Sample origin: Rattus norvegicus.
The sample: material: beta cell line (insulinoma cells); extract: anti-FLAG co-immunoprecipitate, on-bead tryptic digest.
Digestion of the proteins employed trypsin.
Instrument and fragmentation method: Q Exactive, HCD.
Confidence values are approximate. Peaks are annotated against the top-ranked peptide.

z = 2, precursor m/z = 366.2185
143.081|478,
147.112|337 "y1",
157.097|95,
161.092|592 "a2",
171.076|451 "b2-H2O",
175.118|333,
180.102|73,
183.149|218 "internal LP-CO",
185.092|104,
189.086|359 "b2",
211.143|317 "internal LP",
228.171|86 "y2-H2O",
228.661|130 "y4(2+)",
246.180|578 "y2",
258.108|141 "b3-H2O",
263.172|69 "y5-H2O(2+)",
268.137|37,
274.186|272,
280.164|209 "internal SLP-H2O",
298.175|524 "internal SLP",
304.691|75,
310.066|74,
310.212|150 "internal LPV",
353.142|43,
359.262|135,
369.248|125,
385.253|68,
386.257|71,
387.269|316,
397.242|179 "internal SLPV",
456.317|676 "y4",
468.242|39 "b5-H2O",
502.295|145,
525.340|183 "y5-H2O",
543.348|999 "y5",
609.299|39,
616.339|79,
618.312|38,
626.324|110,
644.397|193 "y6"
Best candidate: STSLPVK
P(correct): 75%
Next best: STSPLVK - 20%
Measured neutral mass: 730.422 Da